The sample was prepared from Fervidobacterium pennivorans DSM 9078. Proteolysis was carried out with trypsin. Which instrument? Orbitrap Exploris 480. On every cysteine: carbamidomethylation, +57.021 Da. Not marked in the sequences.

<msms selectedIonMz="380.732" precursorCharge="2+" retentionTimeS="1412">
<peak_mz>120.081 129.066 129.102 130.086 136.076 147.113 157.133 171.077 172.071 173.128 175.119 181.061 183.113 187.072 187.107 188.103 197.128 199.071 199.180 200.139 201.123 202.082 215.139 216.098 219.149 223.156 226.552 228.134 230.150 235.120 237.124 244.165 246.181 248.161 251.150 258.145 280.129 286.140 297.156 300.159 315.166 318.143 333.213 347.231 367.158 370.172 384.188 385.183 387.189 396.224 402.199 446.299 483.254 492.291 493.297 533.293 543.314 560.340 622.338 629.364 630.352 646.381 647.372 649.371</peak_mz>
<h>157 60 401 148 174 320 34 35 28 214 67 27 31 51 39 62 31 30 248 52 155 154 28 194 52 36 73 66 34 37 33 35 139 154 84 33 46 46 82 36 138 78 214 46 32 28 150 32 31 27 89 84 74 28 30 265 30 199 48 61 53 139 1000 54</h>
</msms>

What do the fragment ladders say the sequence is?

The precursor appears at m/z 380.732 with charge 2+; its neutral mass is 759.449 Da.

y fragments, read from the C-terminus, starting with one water and one proton (19.018):
y1 147.113: +128.095 = K
y2 246.181: +99.068 = V
y3 333.213: +87.032 = S
y4 446.299: +113.086 = L/I
y5 560.340: +114.041 = N
y6 647.372: +87.032 = S
Gap between the last y ion and the whole peptide (MH+): 113.08 = L/I

Beginning at a proton (1.007), read the b ions from the N-terminus:
b2 201.123: +200.116 = possibly L/I + S, or T + V
b3 315.166: +114.043 = N

The peptide comes out as ISNLSVK, calculated mass 759.449 Da. Telling L from I takes more than these masses.

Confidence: very strong, 99%
Fragment annotation:
129.102: y1-H2O
130.086: y1-NH3
147.113: y1
173.128: a2
183.113: b2-H2O
187.107: internal SV
200.139: internal NL-CO
201.123: b2
202.082: internal SN
215.139: y4-NH3^2+
228.134: internal NL
246.181: y2
297.156: b3-H2O
315.166: b3
333.213: y3
402.199: internal SNLS
446.299: y4
543.314: y5-NH3
560.340: y5
629.364: y6-H2O
647.372: y6